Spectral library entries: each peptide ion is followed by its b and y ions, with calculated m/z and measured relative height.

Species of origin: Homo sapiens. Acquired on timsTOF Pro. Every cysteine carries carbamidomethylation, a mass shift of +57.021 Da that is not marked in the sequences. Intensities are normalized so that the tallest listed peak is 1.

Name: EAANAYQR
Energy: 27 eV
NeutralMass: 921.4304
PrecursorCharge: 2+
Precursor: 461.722
ms2:
- [457.204, 0.27, "b5"]
- [537.278, 0.54, "y4"]
- [651.321, 0.67, "y5"]
- [722.358, 0.71, "y6"]
- [793.395, 1.00, "y7"]

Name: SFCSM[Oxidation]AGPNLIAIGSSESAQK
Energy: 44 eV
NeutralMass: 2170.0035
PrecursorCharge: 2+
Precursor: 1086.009
ms2:
- [629.206, 0.68, "b5"]
- [649.315, 0.59, "y6"]
- [736.347, 0.64, "y7"]
- [757.264, 1.00, "b7"]
- [793.369, 0.58, "y8"]
- [977.490, 0.21, "y10"]
- [1090.574, 0.21, "y11"]
- [1194.528, 0.37, "b11"]
- [1265.565, 0.41, "b12"]

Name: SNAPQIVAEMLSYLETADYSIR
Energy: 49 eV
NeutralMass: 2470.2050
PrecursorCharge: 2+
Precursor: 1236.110
ms2:
- [498.231, 0.84, "b5"]
- [710.383, 0.70, "b7"]
- [825.410, 0.87, "y7"]
- [1041.503, 1.00, "b10"]
- [1067.537, 0.10, "y9"]
- [1154.587, 0.45, "b11"]
- [1317.632, 0.69, "y11"]

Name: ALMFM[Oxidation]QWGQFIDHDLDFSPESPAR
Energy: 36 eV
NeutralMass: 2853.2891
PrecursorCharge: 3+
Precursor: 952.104
ms2:
- [316.169, 0.60, "b3"]
- [430.241, 0.78, "y4"]
- [610.273, 0.35, "b5"]
- [656.336, 0.60, "y6"]
- [685.820, 0.90, "y12²⁺"]
- [738.331, 0.12, "b6"]
- [743.334, 0.62, "y13²⁺"]
- [743.368, 0.62, "y7"]
- [868.882, 0.80, "b14²⁺"]
- [873.410, 0.45, "y15²⁺"]
- [890.437, 0.35, "y8"]
- [924.411, 0.84, "b7"]
- [925.424, 0.83, "b15²⁺"]
- [965.950, 1.00, "y17²⁺"]
- [1005.464, 0.88, "y9"]
- [1123.019, 0.90, "y19²⁺"]
- [1270.071, 0.51, "y21²⁺"]

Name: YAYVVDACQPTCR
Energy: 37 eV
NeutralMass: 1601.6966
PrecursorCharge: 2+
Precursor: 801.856
ms2:
- [235.108, 0.75, "b2"]
- [335.150, 0.58, "y2"]
- [398.171, 1.00, "b3"]
- [497.239, 0.62, "b4"]
- [533.250, 0.61, "y4"]
- [596.308, 0.46, "b5"]
- [661.309, 0.74, "y5"]
- [711.335, 0.56, "b6"]
- [782.372, 0.49, "b7"]
- [821.339, 0.24, "y6"]
- [892.376, 0.20, "y7"]
- [942.403, 0.39, "b8"]
- [1007.403, 0.60, "y8"]
- [1070.461, 0.47, "b9"]
- [1106.472, 0.38, "y9"]
- [1205.540, 0.32, "y10"]
- [1368.604, 0.53, "y11"]

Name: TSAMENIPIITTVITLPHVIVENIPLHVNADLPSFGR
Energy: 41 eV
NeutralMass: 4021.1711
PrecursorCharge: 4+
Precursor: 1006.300
ms2:
- [391.165, 1.00, "b4"]
- [520.207, 0.17, "b5"]
- [634.250, 0.47, "b6"]
- [676.378, 0.53, "y6"]
- [747.334, 0.36, "b7"]
- [844.387, 0.05, "b8"]
- [1212.612, 0.42, "y11"]
- [1326.237, 0.47, "y24²⁺"]
- [1422.749, 0.05, "y13"]

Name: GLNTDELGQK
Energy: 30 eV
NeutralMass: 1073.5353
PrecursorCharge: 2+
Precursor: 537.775
ms2:
- [445.277, 0.70, "y4"]
- [574.320, 0.52, "y5"]
- [630.273, 0.34, "b6"]
- [689.346, 0.52, "y6"]
- [790.394, 1.00, "y7"]
- [904.437, 0.62, "y8"]